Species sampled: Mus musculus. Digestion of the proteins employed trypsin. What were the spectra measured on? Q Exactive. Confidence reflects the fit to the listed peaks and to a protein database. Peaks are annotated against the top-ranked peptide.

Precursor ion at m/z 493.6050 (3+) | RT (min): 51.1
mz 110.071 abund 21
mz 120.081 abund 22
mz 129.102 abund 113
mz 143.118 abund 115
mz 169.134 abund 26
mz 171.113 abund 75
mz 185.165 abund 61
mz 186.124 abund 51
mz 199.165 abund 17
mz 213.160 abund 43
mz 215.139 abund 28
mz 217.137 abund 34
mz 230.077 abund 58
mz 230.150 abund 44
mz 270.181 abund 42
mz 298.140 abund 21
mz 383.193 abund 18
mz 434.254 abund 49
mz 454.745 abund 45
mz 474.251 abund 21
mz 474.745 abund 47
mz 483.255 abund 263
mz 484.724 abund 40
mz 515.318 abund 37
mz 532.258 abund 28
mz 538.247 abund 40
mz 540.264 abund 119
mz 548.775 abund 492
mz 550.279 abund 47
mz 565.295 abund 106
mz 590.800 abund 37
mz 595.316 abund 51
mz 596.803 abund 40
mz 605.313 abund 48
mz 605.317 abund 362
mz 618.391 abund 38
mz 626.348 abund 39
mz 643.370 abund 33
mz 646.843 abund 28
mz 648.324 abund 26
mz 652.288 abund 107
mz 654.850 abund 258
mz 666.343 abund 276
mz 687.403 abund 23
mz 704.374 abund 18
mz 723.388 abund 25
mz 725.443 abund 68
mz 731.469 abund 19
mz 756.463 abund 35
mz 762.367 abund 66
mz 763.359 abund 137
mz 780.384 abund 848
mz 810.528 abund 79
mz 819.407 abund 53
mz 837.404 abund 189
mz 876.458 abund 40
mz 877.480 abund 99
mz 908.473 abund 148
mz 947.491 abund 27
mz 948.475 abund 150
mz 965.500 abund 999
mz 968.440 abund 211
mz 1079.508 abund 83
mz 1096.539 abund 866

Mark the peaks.
129.102 = y1-H2O+ | 143.118 = a2+ | 171.113 = b2+ | 185.165 = int. VL-CO | 186.124 = int. GK | 213.160 = int. VL | 270.181 = b3+ | 434.254 = y3+ | 454.745 = y7++ | 474.251 = y8-H2O++ | 474.745 = y8-NH3++ | 483.255 = y8++ | 540.264 = y9-NH3++ | 548.775 = y9++ | 565.295 = y4+ | 596.803 = y10-NH3++ | 605.317 = y10++ | 654.850 = y11++ | 666.343 = y5+ | 763.359 = y6-NH3+ | 780.384 = y6+ | 908.473 = y7+ | 947.491 = y8-H2O+ | 948.475 = y8-NH3+ | 965.500 = y8+ | 1079.508 = y9-NH3+ | 1096.539 = y9+

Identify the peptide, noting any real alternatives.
{"AVVLMGKNTMMRK": "almost certain, 99%"}

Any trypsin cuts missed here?
Yes; the enzyme missed 2, after K7 and R12.

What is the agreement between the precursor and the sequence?
Computed m/z 493.6050, giving 0.0 ppm error.